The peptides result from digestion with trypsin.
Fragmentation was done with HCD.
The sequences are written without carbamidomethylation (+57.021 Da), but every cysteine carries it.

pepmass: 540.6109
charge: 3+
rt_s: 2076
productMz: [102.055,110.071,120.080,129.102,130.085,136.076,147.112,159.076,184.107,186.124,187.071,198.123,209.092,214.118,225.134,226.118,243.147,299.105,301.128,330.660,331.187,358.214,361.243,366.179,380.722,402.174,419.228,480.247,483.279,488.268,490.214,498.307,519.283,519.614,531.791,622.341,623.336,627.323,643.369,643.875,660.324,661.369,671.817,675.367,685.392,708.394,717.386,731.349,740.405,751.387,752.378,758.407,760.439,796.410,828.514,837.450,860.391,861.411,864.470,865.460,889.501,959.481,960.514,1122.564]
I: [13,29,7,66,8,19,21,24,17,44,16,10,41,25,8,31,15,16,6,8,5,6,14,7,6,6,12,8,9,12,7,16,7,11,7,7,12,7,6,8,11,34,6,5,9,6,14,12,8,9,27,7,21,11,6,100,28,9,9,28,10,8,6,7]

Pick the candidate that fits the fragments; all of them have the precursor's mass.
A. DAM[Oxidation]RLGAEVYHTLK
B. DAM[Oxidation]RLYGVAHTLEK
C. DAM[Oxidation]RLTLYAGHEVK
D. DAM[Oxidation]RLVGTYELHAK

It's A: DAM[Oxidation]RLGAEVYHTLK. Matching b and y ions: 17 for A, 5 for B, 5 for C and 5 for D.

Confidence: confident, 99%
Peak annotations: 102.06 (imm. E), 110.07 (imm. H), 129.10 (y1-H2O+), 130.09 (y1-NH3+), 136.08 (imm. Y), 147.11 (y1+), 159.08 (a2+), 187.07 (b2+), 330.66 (b6++), 331.19 (y5++), 361.24 (y3+), 366.18 (b7++), 380.72 (y6++), 402.17 (int YHT), 488.27 (int AM[Oxidation]RL), 490.21 (b4+), 498.31 (y4+), 519.28 (precursor-CH4SO+++), 519.61 (precursor-CH4SO+++ isotope), 643.88 (y11++), 660.32 (b6+), 661.37 (y5+), 671.82 (b12-H2O++), 717.39 (y12++), 731.35 (b7+), 760.44 (y6+), 860.39 (b8+), 960.51 (y8+)